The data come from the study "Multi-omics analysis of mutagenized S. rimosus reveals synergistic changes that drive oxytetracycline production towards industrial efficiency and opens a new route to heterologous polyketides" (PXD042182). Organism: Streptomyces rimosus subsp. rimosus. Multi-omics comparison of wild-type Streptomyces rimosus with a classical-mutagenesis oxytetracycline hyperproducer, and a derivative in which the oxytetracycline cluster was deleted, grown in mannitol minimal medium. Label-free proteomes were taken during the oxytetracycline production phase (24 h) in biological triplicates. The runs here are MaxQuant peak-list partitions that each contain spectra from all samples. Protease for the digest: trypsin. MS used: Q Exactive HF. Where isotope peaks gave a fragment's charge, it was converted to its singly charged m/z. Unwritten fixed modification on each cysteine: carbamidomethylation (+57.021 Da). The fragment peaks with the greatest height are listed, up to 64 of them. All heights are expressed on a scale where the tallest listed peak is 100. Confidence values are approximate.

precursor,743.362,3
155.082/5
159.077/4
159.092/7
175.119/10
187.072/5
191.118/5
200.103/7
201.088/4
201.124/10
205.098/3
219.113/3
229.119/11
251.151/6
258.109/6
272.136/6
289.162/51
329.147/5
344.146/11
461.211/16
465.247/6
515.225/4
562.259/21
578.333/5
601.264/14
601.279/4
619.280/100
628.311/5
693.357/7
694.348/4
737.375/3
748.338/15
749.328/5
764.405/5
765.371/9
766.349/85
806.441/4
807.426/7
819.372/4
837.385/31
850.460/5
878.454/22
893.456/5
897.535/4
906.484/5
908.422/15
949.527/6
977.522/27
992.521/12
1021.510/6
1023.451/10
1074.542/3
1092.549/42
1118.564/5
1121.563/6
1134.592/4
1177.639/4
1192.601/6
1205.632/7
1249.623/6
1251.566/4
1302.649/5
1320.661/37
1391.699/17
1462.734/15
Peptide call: AGAEWLHLVDLDAAFGTGDNR (confident, 99%)
Share of listed intensity explained: 86%
Cleavages seen: 17 of 20
Source protein: Phosphoribosyl isomerase A (priA1, A0ABY3Z9H4)
Species: Streptomyces rimosus
Measured neutral mass: 2227.064 Da
Matched peaks: 159.077 = internal GT; 159.092 = Imm-W; 175.119 = y1; 187.072 = internal DA; 191.118 = internal AF-CO; 200.103 = b3; 201.088 = internal AE; 201.124 = internal DL-CO; 205.098 = internal FG; 219.113 = internal AF; 229.119 = internal DL; 251.151 = internal LH; 258.109 = internal GAE; 272.136 = y2-NH3; 289.162 = y2; 329.147 = b4; 344.146 = internal DLD; 461.211 = y4; 465.247 = internal HLVD; 515.225 = b5; 562.259 = y5; 619.280 = y6; 628.311 = b6; 737.375 = a7; 748.338 = y7-H2O; 749.328 = y7-NH3; 765.371 = b7; 766.349 = y7; 819.372 = y8-H2O; 837.385 = y8; 850.460 = a8; 878.454 = b8; 908.422 = y9; 949.527 = a9; 977.522 = b9; 1023.451 = y10; 1074.542 = b10-H2O; 1092.549 = b10; 1177.639 = a11; 1205.632 = b11; 1251.566 = y12; 1302.649 = b12-H2O; 1320.661 = b12; 1391.699 = b13; 1462.734 = b14